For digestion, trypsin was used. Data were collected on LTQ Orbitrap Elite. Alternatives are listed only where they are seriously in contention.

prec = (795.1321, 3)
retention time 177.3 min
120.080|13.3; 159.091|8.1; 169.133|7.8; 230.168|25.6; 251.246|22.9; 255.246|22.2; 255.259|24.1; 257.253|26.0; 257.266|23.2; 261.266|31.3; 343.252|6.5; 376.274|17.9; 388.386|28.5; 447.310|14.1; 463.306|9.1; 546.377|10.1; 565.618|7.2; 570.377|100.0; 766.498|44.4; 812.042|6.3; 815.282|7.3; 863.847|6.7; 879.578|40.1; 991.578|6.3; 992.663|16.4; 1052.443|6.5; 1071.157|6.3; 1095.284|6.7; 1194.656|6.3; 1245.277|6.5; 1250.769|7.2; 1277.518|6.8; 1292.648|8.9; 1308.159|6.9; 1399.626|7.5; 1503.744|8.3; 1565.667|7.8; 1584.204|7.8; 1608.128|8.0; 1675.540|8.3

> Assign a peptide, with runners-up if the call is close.
1. [TMT6plex]-ILNPVILVPGDGGSEFVAK[TMT6plex] | 0.99

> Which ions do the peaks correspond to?
b3 (570.38), b5 (766.50), b6 (879.58), whole tag (230.17), y1 (376.27), b7 (992.66), y2 (447.31), imm. F (120.08), y3 (546.38), y11 (1292.65), b1 (343.25)

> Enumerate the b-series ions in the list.
b1, b3, b5, b6 and b7.

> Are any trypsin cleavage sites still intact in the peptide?
None present.

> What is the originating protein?
Lysophospholipase III (MGAL_10B088961, A0A8B6DUQ5), residues 19 to 37.

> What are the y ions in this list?
y1, y2, y3 and y11.